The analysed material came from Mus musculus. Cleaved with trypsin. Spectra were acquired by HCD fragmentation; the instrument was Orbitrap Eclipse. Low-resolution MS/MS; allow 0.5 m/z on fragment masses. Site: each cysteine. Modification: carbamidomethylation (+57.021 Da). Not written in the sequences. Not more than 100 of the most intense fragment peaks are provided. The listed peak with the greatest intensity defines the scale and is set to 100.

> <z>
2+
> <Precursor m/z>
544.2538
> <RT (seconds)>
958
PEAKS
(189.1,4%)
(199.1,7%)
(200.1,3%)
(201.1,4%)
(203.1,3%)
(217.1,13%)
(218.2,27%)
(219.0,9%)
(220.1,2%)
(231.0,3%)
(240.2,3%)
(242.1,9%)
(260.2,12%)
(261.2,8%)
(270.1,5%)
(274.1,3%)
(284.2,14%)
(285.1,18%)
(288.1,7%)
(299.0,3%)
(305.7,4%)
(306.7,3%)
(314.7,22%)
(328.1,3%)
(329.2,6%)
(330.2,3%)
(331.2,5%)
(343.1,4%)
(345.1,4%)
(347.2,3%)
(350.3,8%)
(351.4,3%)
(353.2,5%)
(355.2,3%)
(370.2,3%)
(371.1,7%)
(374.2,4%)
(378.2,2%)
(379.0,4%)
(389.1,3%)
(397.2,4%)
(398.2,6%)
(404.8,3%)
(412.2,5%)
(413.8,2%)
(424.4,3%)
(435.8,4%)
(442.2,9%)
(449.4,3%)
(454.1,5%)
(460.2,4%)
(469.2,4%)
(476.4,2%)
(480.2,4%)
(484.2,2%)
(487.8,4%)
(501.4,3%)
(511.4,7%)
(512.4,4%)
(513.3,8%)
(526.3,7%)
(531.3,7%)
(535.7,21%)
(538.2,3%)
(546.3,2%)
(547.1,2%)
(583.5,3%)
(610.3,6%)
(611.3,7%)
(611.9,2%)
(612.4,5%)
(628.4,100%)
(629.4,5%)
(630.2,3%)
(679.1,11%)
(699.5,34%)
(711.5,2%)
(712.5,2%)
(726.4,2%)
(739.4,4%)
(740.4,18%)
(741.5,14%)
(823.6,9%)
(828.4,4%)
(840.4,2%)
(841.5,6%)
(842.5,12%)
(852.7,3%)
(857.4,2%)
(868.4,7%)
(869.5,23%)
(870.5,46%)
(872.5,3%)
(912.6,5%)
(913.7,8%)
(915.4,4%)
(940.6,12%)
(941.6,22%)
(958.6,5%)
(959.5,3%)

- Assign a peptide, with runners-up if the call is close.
  GDSEAPGEVAR
Match probability: 0.99
Alternative assignments: -

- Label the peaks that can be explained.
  {"242.1": "b(3)-H2O+", "260.2": "b(3)+", "371.1": "b(4)-H2O+", "389.1": "b(4)+", "442.2": "b(5)-H2O+", "513.3": "y(5)-H2O+", "535.7": "precursor-H2O++", "628.4": "y(6)+", "629.4": "y(6)+ M+1", "699.5": "y(7)+", "842.5": "b(9)+"}